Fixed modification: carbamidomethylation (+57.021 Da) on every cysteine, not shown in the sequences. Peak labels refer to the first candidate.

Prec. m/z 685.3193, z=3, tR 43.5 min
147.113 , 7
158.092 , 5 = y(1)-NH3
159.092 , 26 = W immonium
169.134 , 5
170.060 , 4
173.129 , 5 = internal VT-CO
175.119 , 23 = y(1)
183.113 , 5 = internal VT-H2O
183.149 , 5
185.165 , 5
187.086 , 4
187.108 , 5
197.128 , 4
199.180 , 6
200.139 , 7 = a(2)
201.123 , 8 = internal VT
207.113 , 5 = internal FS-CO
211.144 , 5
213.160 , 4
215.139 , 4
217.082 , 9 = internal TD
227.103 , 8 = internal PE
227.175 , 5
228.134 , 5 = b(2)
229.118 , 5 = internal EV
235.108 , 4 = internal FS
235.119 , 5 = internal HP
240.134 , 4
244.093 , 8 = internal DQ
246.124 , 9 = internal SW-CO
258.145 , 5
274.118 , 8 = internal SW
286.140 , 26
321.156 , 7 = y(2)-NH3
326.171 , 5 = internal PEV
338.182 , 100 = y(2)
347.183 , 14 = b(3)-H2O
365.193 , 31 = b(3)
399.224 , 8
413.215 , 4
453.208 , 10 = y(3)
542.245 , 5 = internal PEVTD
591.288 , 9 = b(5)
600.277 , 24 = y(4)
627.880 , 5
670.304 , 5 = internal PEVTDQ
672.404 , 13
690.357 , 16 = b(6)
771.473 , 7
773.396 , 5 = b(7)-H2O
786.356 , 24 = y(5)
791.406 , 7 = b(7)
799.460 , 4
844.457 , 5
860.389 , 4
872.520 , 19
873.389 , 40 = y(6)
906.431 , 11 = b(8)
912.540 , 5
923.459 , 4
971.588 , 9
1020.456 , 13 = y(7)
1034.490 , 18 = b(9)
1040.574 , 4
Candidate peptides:
* NLHPEVTDQFSWFDYR [secure]
Mods: none
Molecular formula: C95H128N24O28
Calculated monoisotopic mass: 2052.9330 Da
Share of listed intensity explained: 72%
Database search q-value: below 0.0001
Protein's organism: Aliivibrio salmonicida
Neutral mass: 2052.936 Da
Order not fixed by the main ion series: N1-L2, P4-E5

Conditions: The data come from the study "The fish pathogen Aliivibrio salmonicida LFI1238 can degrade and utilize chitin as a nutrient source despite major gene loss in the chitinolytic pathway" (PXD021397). Sample source (organism): Aliivibrio salmonicida LFI1238. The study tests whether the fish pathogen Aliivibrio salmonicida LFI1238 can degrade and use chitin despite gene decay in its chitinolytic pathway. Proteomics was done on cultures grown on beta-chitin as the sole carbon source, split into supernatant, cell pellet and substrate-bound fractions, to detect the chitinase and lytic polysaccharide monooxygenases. Sample conditions: strain: LFI1238; medium: minimal medium with 1% beta-chitin as sole carbon source; time: mid-exponential phase. The digesting enzyme was trypsin. Spectra from Q Exactive, fragmentation method HCD.